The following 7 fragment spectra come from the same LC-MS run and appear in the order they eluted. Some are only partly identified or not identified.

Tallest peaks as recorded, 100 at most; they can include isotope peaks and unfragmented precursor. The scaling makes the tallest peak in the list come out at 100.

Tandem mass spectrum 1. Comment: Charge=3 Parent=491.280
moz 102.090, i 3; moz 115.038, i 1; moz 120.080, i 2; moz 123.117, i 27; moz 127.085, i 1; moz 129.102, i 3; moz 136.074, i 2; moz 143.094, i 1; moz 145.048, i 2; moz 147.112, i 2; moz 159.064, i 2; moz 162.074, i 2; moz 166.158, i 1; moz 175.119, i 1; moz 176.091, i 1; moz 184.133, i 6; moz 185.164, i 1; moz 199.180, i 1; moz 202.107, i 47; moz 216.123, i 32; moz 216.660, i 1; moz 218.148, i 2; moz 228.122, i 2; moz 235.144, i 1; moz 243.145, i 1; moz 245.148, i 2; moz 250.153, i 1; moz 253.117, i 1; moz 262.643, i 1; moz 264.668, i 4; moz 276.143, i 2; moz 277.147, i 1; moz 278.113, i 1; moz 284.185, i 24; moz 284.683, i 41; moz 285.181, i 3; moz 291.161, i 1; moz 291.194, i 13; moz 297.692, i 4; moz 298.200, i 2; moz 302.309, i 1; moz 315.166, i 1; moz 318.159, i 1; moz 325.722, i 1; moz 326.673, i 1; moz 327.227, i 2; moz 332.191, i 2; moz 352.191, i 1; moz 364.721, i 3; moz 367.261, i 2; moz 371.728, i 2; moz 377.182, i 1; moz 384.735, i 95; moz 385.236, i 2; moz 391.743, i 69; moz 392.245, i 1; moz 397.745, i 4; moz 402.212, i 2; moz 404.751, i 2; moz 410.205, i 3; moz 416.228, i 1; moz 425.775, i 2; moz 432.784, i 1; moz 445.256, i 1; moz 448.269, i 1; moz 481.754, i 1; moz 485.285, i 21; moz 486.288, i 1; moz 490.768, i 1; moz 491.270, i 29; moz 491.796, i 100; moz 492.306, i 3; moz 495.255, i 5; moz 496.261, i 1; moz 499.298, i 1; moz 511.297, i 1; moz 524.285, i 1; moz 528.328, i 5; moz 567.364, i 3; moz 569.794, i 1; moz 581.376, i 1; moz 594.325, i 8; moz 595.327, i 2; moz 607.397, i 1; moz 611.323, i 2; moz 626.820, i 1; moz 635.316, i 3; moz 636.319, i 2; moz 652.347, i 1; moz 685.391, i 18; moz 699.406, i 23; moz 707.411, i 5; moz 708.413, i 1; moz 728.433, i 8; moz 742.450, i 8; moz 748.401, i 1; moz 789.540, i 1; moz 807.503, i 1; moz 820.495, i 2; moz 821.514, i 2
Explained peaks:
ion	m/z
y1+ +K	147.112
y2+ +A	218.148
y3+ +N	332.191
y4+ +Y	495.255
y5+ +V	594.325
y6+ +L	707.411
y7+ +L	820.495
b5+	524.285
b5++	262.643
b6+ +Q	652.347
b6++	326.673
y1-H2O+	129.102
y3-NH3+	315.166
b4-NH3+	410.205
b6-NH3+	635.316
b6-NH3++	318.159
b7-NH3+	748.401
a1+	127.085
parent-H2O+++	485.285
Y immonium	136.074
y4+ isotope	496.261
y5+ isotope	595.327
b6-NH3+ isotope	636.319
y6+ isotope	708.413
Match: [Delta:H(2)C(2)]-QGKSPQLLVYNAK
Assignment confidence: 40%

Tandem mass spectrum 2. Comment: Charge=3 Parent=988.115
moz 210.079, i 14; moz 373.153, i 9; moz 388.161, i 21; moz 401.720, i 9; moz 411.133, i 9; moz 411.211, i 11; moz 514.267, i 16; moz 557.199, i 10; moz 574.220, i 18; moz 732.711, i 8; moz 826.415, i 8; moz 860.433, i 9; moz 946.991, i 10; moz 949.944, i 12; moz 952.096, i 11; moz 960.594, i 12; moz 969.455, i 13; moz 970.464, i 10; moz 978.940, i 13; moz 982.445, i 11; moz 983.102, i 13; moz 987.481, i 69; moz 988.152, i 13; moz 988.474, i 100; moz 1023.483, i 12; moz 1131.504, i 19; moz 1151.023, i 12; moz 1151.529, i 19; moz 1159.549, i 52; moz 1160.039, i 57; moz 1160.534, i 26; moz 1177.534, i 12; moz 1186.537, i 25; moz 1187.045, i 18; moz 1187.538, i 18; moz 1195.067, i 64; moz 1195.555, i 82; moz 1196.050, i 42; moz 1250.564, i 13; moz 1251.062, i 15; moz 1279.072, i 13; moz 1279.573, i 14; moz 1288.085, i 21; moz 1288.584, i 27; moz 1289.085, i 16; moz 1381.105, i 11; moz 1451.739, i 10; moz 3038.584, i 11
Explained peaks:
ion	m/z
y4+	514.267
y12+	1451.739
y16++	949.944
y17++ +F	1023.483
y20++ +GNT	1159.549
y21++ +A	1195.067
y22++ +E[Carbamidomethyl]	1288.085
y23++ +W	1381.105
b3+ +SNW	388.161
b4+ +E[Carbamidomethyl]	574.220
y20-NH3++	1151.023
y21-NH3++	1186.537
y22-H2O++	1279.072
b4-NH3+	557.199
parent-NH3+++	982.445
int. WE[Carbamidomethyl]	373.153
y20-NH3++ isotope	1151.529
y21-NH3++ isotope	1187.045
y21-NH3++ 2nd isotope	1187.538
y22-H2O++ isotope	1279.573
y22++ isotope	1288.584
y22++ 2nd isotope	1289.085
Match: SNWE[Carbamidomethyl]AGNTFTC[Carbamidomethyl]SVLHEGLHNHHTEK
Assignment confidence: 40%

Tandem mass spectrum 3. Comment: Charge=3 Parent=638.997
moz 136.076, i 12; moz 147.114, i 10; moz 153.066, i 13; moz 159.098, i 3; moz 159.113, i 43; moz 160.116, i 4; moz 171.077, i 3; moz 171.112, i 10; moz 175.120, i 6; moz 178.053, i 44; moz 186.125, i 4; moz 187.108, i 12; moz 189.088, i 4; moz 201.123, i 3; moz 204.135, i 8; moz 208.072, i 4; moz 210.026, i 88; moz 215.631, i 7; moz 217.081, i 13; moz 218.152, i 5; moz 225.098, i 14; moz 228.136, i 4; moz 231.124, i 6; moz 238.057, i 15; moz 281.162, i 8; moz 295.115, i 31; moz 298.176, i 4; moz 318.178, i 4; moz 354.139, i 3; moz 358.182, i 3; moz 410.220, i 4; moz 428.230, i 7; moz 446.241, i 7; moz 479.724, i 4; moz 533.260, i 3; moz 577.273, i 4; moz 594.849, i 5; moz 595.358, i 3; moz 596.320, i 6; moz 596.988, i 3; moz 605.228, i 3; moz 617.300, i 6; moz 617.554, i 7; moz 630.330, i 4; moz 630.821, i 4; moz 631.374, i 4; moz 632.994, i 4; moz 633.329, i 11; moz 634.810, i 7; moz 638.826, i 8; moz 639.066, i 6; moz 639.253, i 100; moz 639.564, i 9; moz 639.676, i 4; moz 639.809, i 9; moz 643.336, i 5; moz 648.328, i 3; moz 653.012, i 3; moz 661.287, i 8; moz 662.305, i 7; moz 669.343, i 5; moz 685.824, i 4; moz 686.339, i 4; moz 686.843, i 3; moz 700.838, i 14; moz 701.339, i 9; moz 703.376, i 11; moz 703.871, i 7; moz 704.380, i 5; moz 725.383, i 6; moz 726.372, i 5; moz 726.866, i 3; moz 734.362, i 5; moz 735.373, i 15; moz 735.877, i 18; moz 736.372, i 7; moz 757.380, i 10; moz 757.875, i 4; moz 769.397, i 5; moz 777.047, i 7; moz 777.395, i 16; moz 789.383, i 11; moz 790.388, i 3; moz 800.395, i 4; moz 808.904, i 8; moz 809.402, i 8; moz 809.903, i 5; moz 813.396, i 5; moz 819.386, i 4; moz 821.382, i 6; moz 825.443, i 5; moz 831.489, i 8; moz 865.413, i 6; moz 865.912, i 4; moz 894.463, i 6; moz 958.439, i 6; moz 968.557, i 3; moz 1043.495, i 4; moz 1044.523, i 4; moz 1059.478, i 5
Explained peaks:
ion	m/z
y1+ +K	147.114
y2+ +A	218.152
y3++ +V	159.113
y7+	821.382
y8+ +H	958.439
y8++	479.724
y9+ +T	1059.478
y11++ +LL	643.336
y13++ +PS	735.373
y14++ +F	808.904
b2+ +[Acetyl]-AG	171.077
b4+ +KF	446.241
b6+ +PS	630.330
b12++	669.343
b13++ +N	726.372
y2-NH3+	201.123
y7-CH4SO+	757.380
y11-NH3++	634.810
y13-CH4SO++	703.376
y14-NH3++	800.395
b2-H2O+	153.066
b3-H2O+	281.162
b4-H2O+	428.230
b11-NH3++	596.320
parent-H2O+++	632.994
parent-NH3+++	633.329
int. PSL	298.176
y13++ isotope	735.877
y13++ 2nd isotope	736.372
y14++ isotope	809.402
y14++ 2nd isotope	809.903
Match: [Acetyl]-AGKFPSLLTHNENM[Oxidation]VAK
Assignment confidence: 75%

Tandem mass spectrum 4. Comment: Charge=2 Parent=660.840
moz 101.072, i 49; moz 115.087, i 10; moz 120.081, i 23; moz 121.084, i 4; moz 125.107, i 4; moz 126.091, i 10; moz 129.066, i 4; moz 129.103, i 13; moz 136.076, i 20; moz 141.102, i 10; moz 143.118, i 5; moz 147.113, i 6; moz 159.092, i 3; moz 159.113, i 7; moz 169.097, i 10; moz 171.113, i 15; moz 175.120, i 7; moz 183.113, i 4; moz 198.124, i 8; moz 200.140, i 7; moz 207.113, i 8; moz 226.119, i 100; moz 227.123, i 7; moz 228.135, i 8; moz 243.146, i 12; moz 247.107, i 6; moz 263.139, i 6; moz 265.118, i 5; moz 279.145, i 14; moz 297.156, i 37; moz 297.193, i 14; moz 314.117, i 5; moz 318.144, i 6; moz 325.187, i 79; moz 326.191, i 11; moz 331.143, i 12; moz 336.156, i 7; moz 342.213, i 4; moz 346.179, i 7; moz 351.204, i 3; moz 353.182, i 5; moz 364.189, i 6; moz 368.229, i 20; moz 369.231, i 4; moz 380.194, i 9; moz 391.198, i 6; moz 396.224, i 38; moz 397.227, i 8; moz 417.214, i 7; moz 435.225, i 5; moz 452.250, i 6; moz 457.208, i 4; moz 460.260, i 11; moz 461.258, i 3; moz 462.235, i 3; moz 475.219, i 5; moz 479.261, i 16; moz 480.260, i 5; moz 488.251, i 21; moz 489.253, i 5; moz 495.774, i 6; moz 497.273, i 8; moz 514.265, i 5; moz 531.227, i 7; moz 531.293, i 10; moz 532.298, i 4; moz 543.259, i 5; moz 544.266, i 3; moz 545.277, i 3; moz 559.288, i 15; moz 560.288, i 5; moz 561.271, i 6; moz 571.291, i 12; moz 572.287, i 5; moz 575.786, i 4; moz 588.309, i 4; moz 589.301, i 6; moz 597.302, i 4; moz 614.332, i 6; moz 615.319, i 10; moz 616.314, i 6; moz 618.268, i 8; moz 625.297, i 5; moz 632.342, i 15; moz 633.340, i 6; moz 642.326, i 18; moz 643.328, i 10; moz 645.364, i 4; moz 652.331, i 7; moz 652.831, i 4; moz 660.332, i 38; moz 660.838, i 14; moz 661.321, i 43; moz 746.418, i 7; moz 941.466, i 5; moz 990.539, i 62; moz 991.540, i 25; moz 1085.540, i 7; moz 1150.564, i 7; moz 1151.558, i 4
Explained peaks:
ion	m/z
y1+ +R	175.120
y6+	645.364
y7+ +T	746.418
y9+ +PF	990.539
y9++	495.774
y10+ +C[Carbamidomethyl]	1150.564
y10++	575.786
b1+ +[Acetyl]-K	171.113
b2+ +C[Carbamidomethyl]	331.143
b2-NH3+	314.117
a1+	143.118
parent-NH3++	652.331
parent++	660.838
F immonium	120.081
F immonium isotope	121.084
parent-NH3++ isotope	652.831
y9+ isotope	991.540
y10+ isotope	1151.558
Match: [Acetyl]-KC[Carbamidomethyl]PFTGNVSIR
Assignment confidence: 85%
Lower-ranked matches: K[Acetyl]C[Carbamidomethyl]PFTGNVSIR (5%)
Same sequence; the site is what is uncertain.
Bond coverage: 5 of 10
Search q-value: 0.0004

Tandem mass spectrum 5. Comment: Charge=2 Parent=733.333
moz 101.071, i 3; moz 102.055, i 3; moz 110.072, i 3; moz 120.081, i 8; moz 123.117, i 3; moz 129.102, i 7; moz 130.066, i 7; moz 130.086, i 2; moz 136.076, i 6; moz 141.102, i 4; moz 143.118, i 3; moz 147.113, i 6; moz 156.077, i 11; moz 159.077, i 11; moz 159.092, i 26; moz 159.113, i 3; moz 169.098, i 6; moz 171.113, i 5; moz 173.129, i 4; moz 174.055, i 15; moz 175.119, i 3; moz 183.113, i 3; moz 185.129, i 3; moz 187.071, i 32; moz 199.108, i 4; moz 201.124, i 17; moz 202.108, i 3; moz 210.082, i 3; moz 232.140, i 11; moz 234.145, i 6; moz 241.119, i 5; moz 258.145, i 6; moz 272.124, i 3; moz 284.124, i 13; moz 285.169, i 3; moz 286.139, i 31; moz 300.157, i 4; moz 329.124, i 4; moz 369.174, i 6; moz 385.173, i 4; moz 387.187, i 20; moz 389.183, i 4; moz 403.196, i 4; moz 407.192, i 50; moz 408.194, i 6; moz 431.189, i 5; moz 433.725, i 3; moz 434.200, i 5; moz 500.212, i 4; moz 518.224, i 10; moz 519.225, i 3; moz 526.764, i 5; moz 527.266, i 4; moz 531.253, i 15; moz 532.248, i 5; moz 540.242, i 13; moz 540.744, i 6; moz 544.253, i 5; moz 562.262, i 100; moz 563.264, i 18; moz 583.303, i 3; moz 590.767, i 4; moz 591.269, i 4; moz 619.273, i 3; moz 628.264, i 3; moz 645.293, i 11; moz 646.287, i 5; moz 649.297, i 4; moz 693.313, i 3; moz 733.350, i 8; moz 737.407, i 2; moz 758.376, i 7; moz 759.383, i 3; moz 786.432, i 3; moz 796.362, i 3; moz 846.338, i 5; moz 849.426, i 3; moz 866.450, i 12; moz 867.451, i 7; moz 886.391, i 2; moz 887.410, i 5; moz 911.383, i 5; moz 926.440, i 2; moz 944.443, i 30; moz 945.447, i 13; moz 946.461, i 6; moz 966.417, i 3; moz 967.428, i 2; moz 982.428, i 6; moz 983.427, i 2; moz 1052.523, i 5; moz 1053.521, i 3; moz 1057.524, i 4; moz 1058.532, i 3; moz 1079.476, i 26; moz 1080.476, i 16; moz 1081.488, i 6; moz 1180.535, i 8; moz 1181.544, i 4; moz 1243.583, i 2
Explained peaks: no assignments
Match: unassigned

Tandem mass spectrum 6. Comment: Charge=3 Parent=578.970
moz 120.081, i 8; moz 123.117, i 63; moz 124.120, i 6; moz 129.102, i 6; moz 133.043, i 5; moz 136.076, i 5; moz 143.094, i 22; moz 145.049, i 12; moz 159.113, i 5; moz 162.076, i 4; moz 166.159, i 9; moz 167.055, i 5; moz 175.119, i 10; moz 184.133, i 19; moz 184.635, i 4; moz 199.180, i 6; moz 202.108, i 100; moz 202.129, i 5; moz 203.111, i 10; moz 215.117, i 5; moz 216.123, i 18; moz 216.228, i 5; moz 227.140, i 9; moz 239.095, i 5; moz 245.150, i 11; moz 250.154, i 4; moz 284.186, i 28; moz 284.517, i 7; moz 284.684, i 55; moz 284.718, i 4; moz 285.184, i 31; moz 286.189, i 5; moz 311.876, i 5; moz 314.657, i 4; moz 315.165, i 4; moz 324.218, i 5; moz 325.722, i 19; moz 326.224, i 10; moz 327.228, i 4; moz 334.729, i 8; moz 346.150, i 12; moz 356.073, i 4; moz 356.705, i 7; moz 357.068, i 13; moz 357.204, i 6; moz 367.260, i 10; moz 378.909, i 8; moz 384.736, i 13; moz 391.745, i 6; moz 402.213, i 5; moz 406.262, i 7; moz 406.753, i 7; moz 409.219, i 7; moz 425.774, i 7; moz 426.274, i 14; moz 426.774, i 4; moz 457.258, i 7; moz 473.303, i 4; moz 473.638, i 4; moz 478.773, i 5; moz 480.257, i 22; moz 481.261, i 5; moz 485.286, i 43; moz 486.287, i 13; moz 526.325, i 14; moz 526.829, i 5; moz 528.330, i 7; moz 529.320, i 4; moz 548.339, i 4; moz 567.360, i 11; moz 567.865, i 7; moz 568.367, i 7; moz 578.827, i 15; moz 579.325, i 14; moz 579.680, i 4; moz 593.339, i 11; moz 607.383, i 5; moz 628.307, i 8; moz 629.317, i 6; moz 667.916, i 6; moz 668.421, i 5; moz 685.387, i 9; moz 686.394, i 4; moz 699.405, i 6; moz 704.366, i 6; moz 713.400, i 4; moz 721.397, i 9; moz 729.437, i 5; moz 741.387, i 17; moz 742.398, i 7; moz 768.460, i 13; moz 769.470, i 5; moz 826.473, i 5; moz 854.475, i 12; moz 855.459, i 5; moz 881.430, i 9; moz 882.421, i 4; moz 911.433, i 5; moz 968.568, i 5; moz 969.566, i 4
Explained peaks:
ion	m/z
y1+ +R	175.119
y3+ +YA	409.219
y4+ +A	480.257
y5+ +I	593.339
y6+ +Q	721.397
y7+ +C[Carbamidomethyl]	881.430
b5+	628.307
b5++	314.657
b6+ +I	741.387
b7+ +I	854.475
y6-NH3+	704.366
a7+	826.473
C(cam) immonium	133.043
Y immonium	136.076
y4+ isotope	481.261
Match: [Acetyl]-VTNRDIIC[Carbamidomethyl]QIAYAR
Assignment confidence: 35%

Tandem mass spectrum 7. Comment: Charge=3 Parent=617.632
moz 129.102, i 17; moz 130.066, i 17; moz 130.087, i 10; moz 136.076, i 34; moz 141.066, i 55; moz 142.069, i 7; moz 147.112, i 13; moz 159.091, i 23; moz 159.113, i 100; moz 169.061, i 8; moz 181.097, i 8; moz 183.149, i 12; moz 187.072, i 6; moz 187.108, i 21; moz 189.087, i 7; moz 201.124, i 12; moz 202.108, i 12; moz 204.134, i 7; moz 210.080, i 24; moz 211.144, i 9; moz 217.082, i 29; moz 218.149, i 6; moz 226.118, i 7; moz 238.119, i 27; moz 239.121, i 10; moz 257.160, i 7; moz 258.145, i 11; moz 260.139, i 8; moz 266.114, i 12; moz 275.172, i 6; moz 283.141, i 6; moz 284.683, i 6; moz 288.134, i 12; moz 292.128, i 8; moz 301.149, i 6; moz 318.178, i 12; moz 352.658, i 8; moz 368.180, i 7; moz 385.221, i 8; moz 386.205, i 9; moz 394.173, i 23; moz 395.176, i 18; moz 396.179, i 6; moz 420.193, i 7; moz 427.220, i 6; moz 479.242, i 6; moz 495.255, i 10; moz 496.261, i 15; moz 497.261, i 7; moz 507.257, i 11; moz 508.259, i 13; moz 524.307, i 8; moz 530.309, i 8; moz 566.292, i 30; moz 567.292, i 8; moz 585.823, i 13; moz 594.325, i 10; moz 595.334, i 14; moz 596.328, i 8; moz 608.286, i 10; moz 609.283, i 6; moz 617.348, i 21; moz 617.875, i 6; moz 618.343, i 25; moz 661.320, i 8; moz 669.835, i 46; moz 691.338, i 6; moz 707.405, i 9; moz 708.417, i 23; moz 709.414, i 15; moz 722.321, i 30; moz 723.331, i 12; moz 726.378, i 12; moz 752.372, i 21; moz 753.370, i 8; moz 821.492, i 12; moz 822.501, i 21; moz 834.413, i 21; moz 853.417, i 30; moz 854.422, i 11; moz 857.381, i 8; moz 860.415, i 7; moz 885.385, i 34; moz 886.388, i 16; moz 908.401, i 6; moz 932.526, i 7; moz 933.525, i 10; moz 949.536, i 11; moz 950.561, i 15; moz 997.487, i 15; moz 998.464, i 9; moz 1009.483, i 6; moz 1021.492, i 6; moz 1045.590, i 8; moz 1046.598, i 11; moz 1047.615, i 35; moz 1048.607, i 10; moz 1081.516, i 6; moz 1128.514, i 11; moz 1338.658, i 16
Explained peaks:
ion	m/z
y1+ +K	147.112
y2+ +Q	275.172
y4+ +YQ	566.292
y5+ +W	752.372
y6+ +T	853.417
y6++	427.220
b2+ +[Formyl]-AS	187.072
b6+	608.286
b7+ +N	722.321
b8+ +Y	885.385
b9+ +L	998.464
y1-H2O+	129.102
y1-NH3+	130.087
y2-H2O+	257.160
y2-NH3+	258.145
y3-H2O+	385.221
y3-NH3+	386.205
y5-NH3++	368.180
b2-H2O+	169.061
b7-H2O++	352.658
b10-H2O+	1081.516
Y immonium	136.076
W immonium	159.091
y4+ isotope	567.292
b7+ isotope	723.331
y5+ isotope	753.370
y6+ isotope	854.422
b8+ isotope	886.388
Match: [Formyl]-ASGNIHNYLTWYQQK
Assignment confidence: 45%
Lower-ranked matches: AS[Formyl]GNIHNYLTWYQQK (35%)
Same sequence; the site is what is uncertain.

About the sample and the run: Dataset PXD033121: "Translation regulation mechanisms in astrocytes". Species: Mus musculus. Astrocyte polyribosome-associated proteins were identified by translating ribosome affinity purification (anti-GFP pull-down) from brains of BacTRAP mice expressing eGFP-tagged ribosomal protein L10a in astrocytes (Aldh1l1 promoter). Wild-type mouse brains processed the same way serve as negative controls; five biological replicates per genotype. Proteins were proteolysed with trypsin. The fragmentation method was HCD, and the measurements were made on Q Exactive HF.